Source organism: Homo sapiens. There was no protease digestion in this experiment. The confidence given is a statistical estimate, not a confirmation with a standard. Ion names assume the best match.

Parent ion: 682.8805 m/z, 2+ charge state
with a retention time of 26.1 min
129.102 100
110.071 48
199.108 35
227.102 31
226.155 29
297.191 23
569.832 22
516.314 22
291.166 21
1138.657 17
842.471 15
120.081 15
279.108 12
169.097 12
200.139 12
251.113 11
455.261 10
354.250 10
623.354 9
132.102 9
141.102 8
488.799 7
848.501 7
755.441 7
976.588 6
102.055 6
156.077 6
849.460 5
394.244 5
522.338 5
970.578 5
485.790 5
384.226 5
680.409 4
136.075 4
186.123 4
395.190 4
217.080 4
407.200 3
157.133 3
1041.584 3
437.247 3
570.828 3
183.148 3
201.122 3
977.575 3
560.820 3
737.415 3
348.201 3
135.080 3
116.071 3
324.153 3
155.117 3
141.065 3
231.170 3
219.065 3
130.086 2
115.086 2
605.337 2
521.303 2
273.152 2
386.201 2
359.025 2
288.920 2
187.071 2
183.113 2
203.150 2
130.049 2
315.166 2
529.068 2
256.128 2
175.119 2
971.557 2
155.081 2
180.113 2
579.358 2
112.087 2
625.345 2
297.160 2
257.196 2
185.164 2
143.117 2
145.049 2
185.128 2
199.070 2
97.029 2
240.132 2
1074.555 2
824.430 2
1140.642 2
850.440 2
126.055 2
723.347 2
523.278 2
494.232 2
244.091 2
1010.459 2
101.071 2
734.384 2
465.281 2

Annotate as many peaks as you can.
291.166 -> y3 | 516.314 -> y5 | 755.441 -> y8 | 842.471 -> y9 | 970.578 -> y10 | 485.790 -> y10++ | 521.303 -> y11++ | 1138.657 -> y12 | 569.832 -> y12++ | 227.102 -> b2 | 324.153 -> b3 | 395.190 -> b4 | 523.278 -> b5 | 849.460 -> b9 | 273.152 -> y3-H2O | 560.820 -> y12-H2O++ | 625.345 -> y13-H2O++ | 199.108 -> a2 | 240.132 -> int. APA | 256.128 -> int. SAP | 297.191 -> int. PAK | 354.250 -> int. PKK | 384.226 -> int. PAKS | 394.244 -> int. PAPK | 455.261 -> int. PAKSA | 522.338 -> int. PAPKK | 579.358 -> int. PAPKKG | 102.055 -> immonium E

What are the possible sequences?
1. PEPAKSAPAPKKGS (0.99)